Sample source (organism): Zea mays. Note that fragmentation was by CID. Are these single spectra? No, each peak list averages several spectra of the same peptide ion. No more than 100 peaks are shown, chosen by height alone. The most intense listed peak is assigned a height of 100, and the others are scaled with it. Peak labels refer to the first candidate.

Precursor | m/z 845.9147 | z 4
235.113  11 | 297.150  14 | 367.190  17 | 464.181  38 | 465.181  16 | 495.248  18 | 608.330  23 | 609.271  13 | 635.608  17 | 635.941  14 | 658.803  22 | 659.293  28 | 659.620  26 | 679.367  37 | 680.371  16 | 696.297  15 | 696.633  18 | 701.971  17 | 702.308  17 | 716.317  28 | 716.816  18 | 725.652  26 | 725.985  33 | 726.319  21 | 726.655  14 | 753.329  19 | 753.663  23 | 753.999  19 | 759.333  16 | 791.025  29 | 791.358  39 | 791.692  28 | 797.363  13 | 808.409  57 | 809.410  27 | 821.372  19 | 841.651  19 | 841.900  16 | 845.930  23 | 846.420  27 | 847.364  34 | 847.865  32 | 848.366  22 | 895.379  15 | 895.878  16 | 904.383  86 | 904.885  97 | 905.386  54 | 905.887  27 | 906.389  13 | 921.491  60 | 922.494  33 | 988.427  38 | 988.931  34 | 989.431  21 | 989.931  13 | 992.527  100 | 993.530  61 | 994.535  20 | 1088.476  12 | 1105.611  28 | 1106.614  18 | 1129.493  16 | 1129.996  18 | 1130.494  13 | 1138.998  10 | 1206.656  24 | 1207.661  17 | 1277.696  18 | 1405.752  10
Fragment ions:
b2	235.113
internal-PAQ	297.150
y3	367.190
b5	464.181
b5 M+1	465.181
y4	495.248
y5	608.330
b11^2+	609.271
b17^3+	635.608
b17^3+ M+1	635.941
b12^2+	658.803
b18^3+	659.293
b18^3+ M+1	659.620
y6	679.367
y6 M+1	680.371
b19^3+	701.971
b19^3+ M+1	702.308
b13^2+	716.317
b13^2+ M+1	716.816
b20^3+	725.652
b20^3+ M+1	725.985
b20^3+ M+2	726.319
b20^3+ M+3	726.655
b21^3+	759.333
b8	797.363
y7	808.409
y7 M+1	809.410
p-NH3^4+	841.651
p-NH3^4+ M+1	841.900
b16-H2O^2+	895.379
b16-H2O^2+ M+1	895.878
b16^2+	904.383
b16^2+ M+1	904.885
b16^2+ M+2	905.386
b16^2+ M+3	905.887
y8	921.491
y8 M+1	922.494
b18^2+	988.427
b18^2+ M+1	988.931
b18^2+ M+2	989.431
b18^2+ M+3	989.931
y9	992.527
y9 M+1	993.530
y9 M+2	994.535
y10	1105.611
y10 M+1	1106.614
b21-H2O^2+	1129.493
b21-H2O^2+ M+1	1129.996
b21-H2O^2+ M+2	1130.494
y11	1206.656
y11 M+1	1207.661
y12	1277.696
y13	1405.752
Top hit: HPGGDPHVLC(+57.02)FVDFDNPAQATIALEALQGYK, secure
Molecular formula: C152H226N40O46S
Matched intensity: 79%
Bonds covered: 19 of 30